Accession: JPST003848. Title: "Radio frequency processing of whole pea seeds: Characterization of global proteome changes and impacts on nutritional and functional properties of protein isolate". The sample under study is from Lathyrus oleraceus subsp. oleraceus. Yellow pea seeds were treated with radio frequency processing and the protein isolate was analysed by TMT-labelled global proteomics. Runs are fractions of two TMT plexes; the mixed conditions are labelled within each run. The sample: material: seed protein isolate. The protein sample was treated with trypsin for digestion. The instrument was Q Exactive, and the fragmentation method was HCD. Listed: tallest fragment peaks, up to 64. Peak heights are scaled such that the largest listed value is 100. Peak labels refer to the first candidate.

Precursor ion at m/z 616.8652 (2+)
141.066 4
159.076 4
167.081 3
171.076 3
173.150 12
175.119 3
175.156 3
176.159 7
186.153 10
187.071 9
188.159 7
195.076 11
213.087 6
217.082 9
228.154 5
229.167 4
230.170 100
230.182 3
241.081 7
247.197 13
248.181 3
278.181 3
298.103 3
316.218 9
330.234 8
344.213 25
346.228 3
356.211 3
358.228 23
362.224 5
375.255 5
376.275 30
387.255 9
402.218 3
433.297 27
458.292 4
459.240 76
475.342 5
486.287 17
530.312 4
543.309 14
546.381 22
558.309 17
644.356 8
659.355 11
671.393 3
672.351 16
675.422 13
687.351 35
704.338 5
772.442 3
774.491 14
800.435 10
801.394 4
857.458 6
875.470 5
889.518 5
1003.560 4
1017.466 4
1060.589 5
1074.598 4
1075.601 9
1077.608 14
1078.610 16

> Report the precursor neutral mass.
Taking the proton mass 1.00728 off the m/z and then multiplying by 2 gives 1231.716 Da.

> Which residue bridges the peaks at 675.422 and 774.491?
Gap of 99.069 observed, consistent with residue mass 99.068 for valine (V).

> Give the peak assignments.
mz,ion
230.170,tag ion
316.218,a1
344.213,b1
376.275,y1
433.297,y2
459.240,b2
530.312,a3
546.381,y3
558.309,b3
659.355,a4
675.422,y4
687.351,b4
772.442,a5
774.491,y5
800.435,b5
857.458,b6
889.518,y6

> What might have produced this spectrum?
(+229.16)-NDVELGK(+229.16)
Chance of being right: 0.99

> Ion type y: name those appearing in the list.
y1, y2, y3, y4, y5 and y6.